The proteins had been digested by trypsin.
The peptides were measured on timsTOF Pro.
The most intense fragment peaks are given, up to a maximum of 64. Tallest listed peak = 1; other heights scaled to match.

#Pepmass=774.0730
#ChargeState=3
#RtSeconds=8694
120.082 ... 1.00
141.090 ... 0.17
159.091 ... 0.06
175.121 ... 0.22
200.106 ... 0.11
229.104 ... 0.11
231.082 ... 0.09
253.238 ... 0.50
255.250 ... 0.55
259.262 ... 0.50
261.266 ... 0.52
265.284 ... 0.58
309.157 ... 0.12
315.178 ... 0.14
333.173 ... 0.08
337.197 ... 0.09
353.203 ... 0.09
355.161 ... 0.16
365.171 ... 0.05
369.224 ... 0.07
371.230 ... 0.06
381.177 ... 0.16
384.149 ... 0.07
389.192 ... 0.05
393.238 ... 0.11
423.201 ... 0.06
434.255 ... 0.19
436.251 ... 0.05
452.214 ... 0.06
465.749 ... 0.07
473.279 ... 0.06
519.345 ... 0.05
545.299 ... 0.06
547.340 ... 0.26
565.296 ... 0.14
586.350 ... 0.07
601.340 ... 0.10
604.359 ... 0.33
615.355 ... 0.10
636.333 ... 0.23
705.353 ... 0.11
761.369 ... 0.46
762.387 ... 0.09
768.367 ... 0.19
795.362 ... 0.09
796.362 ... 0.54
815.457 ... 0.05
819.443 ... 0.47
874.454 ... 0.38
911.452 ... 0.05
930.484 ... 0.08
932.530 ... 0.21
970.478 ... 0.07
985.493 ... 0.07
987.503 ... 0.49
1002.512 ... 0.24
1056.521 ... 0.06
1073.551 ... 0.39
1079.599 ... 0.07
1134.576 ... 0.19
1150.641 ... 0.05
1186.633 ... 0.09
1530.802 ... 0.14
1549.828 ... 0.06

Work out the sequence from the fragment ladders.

The neutral mass is 2319.197 Da for the 3+ precursor at m/z 774.0730.

y ladder from the C-terminus, baseline water + proton = 19.018:
y1 175.121: +156.103 = R
y? 473.279: +298.158 = a stretch of undetermined residues
y? 601.340: +128.061 = Q
y? 761.369: +160.029 = C(+57.02)
y? 874.454: +113.085 = L/I
y? 1002.512: +128.058 = Q
y? 1073.551: +71.039 = A
y? 1186.633: +113.082 = L/I
Step from the final y ion to the whole peptide (MH+): 1133.57 = a stretch of undetermined residues

Stepping through the b ions from the N-terminus, beginning from a proton (1.007):
b1 434.255: +433.248 = E with the terminal +304.21
b2 547.340: +113.085 = L/I
b3 604.359: +57.019 = G
b5 815.457: +211.098 = perhaps N + P (order unknown)
b6 930.484: +115.027 = D
b7 987.503: +57.019 = G
b8 1134.576: +147.073 = F

Together the steps give [+304.2071]-ELG<gap 211.098>DGFLAQLC[+57.0215]Q<gap 298.158>R, with each open stretch written as its mass. I and L are not distinguished.

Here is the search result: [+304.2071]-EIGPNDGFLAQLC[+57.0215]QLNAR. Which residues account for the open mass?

211.098 = PN (calculated 211.096)
298.158 = LNA (calculated 298.164)
The whole peptide comes to 2319.197 Da, against 2319.197 measured.

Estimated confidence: near certain
Fragment annotation: {"120.08": "imm F", "175.12": "y1", "384.15": "internal-GPND", "434.26": "b1", "473.28": "y4", "519.35": "a2", "547.34": "b2", "586.35": "b3-H2O", "601.34": "y5", "604.36": "b3", "761.37": "y6", "815.46": "b5", "874.45": "y7", "930.48": "b6", "970.48": "b7-NH3", "985.49": "y8-NH3", "987.50": "b7", "1002.51": "y8", "1056.52": "y9-NH3", "1073.55": "y9", "1134.58": "b8", "1186.63": "y10"}